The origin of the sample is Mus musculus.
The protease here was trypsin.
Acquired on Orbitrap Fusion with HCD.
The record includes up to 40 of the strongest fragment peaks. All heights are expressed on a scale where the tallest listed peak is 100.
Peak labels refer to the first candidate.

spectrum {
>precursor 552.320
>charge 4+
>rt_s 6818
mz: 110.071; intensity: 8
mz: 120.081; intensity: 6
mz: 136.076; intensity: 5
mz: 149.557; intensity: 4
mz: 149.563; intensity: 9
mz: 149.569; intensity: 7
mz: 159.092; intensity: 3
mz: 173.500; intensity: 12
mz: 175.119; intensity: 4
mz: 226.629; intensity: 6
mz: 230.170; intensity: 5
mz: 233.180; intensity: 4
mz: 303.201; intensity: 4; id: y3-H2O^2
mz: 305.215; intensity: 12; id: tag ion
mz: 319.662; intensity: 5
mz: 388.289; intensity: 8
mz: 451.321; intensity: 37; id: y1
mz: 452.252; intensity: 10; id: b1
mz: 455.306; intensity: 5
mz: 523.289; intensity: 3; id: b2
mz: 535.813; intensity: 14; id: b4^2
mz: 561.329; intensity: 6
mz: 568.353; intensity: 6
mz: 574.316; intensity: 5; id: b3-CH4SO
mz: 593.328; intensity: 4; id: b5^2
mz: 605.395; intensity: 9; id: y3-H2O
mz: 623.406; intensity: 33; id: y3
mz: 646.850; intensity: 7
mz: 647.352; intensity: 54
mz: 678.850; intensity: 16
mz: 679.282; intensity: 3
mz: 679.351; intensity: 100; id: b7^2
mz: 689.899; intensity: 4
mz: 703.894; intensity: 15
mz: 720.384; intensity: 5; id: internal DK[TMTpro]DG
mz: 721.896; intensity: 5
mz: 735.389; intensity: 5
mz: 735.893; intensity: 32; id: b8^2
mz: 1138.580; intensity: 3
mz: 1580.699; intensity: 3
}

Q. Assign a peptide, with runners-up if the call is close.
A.
- [TMTpro]-M[Oxidation]ADK[TMTpro]DGDLIATK[TMTpro] [confident]

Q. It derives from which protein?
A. Calumenin (Calu, O35887), residues 162 to 173.

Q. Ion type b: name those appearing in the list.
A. b1, b2, b4, b5, b7 and b8.